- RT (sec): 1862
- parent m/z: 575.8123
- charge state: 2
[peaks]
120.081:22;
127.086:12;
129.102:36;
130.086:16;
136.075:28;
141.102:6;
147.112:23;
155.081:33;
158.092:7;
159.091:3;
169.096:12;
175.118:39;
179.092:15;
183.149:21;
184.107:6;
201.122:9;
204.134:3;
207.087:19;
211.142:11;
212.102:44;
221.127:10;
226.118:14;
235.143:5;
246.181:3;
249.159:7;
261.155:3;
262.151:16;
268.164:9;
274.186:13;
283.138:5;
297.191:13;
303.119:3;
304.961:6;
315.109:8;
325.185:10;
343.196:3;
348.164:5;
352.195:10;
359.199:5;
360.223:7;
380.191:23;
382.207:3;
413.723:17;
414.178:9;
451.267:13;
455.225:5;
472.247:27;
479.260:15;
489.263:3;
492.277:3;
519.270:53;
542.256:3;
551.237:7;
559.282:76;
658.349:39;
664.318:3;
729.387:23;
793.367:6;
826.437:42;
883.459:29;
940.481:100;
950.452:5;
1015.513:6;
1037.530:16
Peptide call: LPGGPAVSPAER (0.99)
PTMs: none
Share of listed intensity explained: 67%
Cleavages seen: 9 of 11
Source protein: DDB1- and CUL4-associated factor 10 (Dcaf10, A2AKB9)
Protein positions: 60-71
Precursor neutral mass: 1149.610 Da
Matched peaks:
  940.481 y10
  559.282 y5
  519.270 y11^2
  212.102 PGG internal
  826.437 y8
  658.349 y6
  175.118 y1
  155.081 PG internal
  883.459 y9
  472.247 y4
  380.191 PGGPA internal
  729.387 y7
  183.149 a2
  413.723 y8^2
  1037.530 y11
  479.260 PGGPAV internal
  226.118 GPA internal
  297.191 a4
  127.086 PG-CO internal
  169.096 PA internal
  211.142 b2
  325.185 b4
  268.164 b3
  158.092 y1-NH3
  141.102 PA-CO internal
  455.225 y4-NH3
  283.138 GGPA internal
  542.256 y5-NH3

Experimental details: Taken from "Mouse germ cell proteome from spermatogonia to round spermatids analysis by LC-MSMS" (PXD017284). Sample species: Mus musculus. The sample: material: male germ cells; fraction: fraction 2. The enzyme used for digestion was trypsin. Which instrument and fragmentation? Q Exactive HF and HCD.